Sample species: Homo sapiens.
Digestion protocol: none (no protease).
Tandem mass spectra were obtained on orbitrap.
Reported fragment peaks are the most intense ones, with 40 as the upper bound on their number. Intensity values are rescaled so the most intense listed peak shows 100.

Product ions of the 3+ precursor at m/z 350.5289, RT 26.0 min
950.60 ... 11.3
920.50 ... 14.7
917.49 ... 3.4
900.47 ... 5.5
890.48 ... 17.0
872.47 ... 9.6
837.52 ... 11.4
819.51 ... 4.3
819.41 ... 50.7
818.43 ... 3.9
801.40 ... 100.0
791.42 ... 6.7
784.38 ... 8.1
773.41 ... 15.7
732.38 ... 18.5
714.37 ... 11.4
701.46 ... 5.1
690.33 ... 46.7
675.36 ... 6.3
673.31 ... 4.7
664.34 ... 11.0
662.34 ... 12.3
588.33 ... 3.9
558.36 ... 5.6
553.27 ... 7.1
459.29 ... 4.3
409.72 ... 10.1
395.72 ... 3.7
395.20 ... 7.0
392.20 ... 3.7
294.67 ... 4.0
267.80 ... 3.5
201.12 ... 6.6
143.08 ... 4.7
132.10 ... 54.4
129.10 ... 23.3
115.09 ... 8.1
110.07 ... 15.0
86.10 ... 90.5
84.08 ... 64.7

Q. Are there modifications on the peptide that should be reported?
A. Negative.

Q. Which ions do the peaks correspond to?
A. 132.10: y1 +L | 588.33: b5 | 294.67: b5^2 | 675.36: b6 +S | 732.38: b7 +G | 819.41: b8 +S | 714.37: b7-H2O | 801.40: b8-H2O | 900.47: b9-H2O | 791.42: a8 | 84.08: imm K-NH3 | 86.10: imm L/I | 110.07: imm H

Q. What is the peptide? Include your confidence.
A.
- KPQPHSGSVL (confidence 0.99)

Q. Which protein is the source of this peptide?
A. Ribosomal oxygenase 1 (RIOX1, Q9H6W3), residues 21 to 30.

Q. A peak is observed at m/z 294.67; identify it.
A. The peak at m/z 294.67 is b5^2: the first 5 residues (KPQPH), charge 2+.

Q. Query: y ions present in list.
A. y1.

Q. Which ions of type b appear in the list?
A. b5, b6, b7 and b8.